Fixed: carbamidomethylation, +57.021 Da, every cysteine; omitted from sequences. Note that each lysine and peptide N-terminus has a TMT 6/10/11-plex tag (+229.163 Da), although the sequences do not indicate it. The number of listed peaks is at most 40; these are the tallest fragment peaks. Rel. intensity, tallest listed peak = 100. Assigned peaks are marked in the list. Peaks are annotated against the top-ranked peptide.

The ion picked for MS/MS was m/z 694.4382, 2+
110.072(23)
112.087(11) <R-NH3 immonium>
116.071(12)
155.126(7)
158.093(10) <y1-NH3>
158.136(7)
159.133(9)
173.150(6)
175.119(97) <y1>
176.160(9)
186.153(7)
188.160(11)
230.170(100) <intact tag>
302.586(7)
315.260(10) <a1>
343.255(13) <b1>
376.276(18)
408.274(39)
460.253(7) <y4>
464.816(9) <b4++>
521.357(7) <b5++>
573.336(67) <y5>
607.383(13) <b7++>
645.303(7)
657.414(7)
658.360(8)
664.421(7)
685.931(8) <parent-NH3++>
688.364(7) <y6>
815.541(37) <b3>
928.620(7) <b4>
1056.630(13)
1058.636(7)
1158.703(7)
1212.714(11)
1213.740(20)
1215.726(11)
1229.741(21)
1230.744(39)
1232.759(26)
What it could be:
#1 IKDILGDR [0.99]
Elemental formula: C56[13C]8H112N14[15N]2O17; Precursor error: +1.3 ppm; Explained intensity: 54%; Cleavages seen: 6 of 7; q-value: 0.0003; Source protein: Amine oxidase [flavin-containing] B (Maob, Q8BW75); Residues: 221-228; Precursor neutral mass: 1386.862 Da; Residues whose order the peaks leave open: G6-D7

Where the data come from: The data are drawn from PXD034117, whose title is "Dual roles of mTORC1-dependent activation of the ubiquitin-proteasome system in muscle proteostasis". organism=Mus musculus. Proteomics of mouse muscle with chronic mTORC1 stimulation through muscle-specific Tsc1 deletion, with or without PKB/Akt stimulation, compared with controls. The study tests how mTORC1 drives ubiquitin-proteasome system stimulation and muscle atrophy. Experimental condition: material: skeletal muscle. Protease used: trypsin. Run on Q Exactive HF.